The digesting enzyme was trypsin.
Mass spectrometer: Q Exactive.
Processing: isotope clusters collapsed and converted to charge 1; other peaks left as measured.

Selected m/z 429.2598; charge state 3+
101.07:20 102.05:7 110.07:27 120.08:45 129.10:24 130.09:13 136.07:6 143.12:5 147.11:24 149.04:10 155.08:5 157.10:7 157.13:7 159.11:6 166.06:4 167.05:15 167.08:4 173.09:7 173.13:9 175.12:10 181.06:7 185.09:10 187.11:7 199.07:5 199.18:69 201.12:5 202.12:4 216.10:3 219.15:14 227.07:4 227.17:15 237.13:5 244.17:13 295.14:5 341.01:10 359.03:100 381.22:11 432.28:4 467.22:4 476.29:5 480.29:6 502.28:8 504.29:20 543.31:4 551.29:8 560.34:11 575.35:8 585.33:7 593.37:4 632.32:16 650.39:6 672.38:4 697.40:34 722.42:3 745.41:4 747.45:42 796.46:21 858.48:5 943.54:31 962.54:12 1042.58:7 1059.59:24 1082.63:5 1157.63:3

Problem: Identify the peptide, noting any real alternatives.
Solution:
- ILPSQPGLVHPK [99%]

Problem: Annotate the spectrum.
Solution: 101.07 immonium Q | 110.07 immonium H | 129.10 y1-H2O+ | 130.09 y1-NH3+ | 147.11 y1+ | 199.18 a2+ | 227.17 b2+ | 244.17 y2+ | 381.22 y3+ | 467.22 PSQPG internal | 480.29 y4+ | 504.29 PGLVH internal | 593.37 y5+ | 650.39 y6+ | 747.45 y7+ | 858.48 y8-NH3+ | 962.54 y9+ | 1059.59 y10+

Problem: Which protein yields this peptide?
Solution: Delta(24)-sterol reductase (DHCR24, Q15392), residues 416 to 427.

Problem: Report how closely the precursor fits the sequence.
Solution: theoretical_mz=429.2591; error=+1.7 ppm.